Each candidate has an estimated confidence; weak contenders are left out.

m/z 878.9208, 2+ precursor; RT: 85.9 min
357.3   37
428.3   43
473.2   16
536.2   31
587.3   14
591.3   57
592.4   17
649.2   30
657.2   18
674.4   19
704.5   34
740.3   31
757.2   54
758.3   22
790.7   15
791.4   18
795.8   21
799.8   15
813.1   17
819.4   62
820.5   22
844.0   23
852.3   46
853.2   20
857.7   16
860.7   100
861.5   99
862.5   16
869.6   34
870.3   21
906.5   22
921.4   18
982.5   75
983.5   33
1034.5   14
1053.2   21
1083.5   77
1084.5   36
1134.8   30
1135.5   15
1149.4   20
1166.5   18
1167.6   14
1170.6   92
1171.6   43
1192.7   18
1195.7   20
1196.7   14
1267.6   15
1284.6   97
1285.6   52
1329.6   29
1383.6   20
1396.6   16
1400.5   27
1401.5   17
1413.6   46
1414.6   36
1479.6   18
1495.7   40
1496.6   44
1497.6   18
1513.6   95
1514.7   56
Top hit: ASNAENSTYDLYALPK (confidence 0.99)
Chemical formula: C77H117N19O28
Calculated monoisotopic mass: 1755.8315 Da
Error: -2.6 ppm
Explained intensity: 64%
Order not shown by the fragments: A1-S2, N3-A4, P15-K16
Assigned peaks:
357.3  y3
428.3  y4
591.3  y5
704.5  y6
819.4  y7
982.5  y8
1083.5  y9
1170.6  y10
1284.6  y11
1413.6  y12
799.8  y14^2+
473.2  b5
587.3  b6
1053.2  b10
1166.5  b11
1329.6  b12
1400.5  b13
1513.6  b14
1267.6  y11-NH3
1396.6  y12-NH3
657.2  b7-NH3
757.2  b8-H2O
1149.4  b11-NH3
1496.6  b14-NH3
869.6  p-H2O^2+
592.4  y5 isotope
820.5  y7 isotope
983.5  y8 isotope
1084.5  y9 isotope
1167.6  b11 isotope
1171.6  y10 isotope
1285.6  y11 isotope
1401.5  b13 isotope
1414.6  y12 isotope
1497.6  b14-NH3 isotope
1514.7  b14 isotope

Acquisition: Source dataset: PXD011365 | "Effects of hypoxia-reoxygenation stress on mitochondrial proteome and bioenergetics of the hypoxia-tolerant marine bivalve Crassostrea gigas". The sample was prepared from Magallana gigas. Experimental condition: material: gill mitochondria; extract: phosphoprotein-enriched mitochondrial proteins. Proteolysis: trypsin. Peptides were fragmented with CID. MS2 resolution: low (0.5 m/z tolerance).